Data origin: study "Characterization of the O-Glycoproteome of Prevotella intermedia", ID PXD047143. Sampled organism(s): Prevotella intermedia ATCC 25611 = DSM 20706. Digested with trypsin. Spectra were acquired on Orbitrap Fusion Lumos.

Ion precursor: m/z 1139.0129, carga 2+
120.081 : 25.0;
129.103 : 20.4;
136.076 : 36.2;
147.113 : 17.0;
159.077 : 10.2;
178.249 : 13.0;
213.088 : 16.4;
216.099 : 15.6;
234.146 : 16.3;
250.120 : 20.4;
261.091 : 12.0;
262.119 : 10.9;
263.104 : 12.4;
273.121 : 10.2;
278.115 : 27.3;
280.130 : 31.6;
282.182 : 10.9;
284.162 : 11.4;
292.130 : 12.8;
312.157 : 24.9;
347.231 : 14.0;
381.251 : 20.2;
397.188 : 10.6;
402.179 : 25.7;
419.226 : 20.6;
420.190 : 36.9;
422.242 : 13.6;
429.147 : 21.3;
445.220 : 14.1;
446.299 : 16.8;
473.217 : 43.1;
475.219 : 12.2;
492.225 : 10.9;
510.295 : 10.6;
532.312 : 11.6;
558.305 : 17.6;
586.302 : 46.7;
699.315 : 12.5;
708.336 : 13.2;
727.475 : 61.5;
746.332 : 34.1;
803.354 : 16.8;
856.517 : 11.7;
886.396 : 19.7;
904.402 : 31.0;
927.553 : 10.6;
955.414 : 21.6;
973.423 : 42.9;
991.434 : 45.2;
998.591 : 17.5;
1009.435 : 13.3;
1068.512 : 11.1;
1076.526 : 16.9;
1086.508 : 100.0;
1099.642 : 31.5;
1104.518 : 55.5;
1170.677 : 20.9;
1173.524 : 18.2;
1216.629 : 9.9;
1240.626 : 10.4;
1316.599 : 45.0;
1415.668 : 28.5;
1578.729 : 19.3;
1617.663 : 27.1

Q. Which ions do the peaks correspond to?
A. 280.130: y(2) +NF, 699.315: y(7), 1173.524: y(11), 473.217: b(4), 586.302: b(5) +L, 746.332: b(6) +C(+57.02), 803.354: b(7) +G, 904.402: b(8) +T, 991.434: b(9) +S, 1104.518: b(10) +L, 1316.599: b(12) +PD, 1415.668: b(13) +V, 708.336: b(13)++, 1578.729: b(14) +Y, 262.119: y(2)-H2O, 263.104: y(2)-NH3, 420.190: y(4)-H2O, 886.396: b(8)-H2O, 973.423: b(9)-H2O, 1086.508: b(10)-H2O, 445.220: a(4), 558.305: a(5), 1076.526: a(10), 159.077: internal GT, 213.088: internal PD, 216.099: internal TN, 273.121: internal GTN, 278.115: internal YGG, 312.157: internal PDV, 402.179: internal TYH, 475.219: internal PDVY, 120.081: imm(F), 136.076: imm(Y)

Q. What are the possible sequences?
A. ATYHLC(+57.02)GTSLPDVYGGFGTNF
Match confidence: near certain, 99%
Next best: nothing close

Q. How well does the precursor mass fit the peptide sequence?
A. Calculation gives m/z 1139.0177, hence an error of -4.2 ppm.

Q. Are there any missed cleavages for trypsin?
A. None.